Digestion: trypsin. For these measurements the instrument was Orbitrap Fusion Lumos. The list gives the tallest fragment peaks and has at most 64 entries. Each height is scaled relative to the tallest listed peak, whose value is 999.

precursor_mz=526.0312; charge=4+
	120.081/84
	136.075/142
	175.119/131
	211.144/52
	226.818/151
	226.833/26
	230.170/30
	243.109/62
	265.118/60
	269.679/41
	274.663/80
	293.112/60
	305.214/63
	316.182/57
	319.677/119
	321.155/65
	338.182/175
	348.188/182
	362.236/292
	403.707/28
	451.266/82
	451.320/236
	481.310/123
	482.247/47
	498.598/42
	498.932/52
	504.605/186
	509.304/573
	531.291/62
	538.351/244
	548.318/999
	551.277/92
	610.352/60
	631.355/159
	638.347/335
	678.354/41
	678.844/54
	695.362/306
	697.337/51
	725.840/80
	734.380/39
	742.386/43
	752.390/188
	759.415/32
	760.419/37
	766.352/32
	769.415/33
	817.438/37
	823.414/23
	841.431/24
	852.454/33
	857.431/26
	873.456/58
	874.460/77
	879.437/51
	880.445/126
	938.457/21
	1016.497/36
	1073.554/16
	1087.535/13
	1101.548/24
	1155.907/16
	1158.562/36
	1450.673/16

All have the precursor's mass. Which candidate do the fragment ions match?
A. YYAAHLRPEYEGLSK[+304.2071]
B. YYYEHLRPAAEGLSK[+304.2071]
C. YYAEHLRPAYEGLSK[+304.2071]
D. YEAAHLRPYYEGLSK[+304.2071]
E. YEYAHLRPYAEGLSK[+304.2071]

Chosen: D (YEAAHLRPYYEGLSK[+304.2071]).

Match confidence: 99%
Peak labels: 451.320 y1, 538.351 y2, 269.679 y2 2+, 293.112 b2, 841.431 b7, 1101.548 b9, 551.277 b9 2+, 697.337 b11 2+, 1450.673 b12, 725.840 b12 2+, 823.414 b7-H2O, 265.118 a2, 1073.554 a9, 136.075 immonium Y, 305.214 tag ion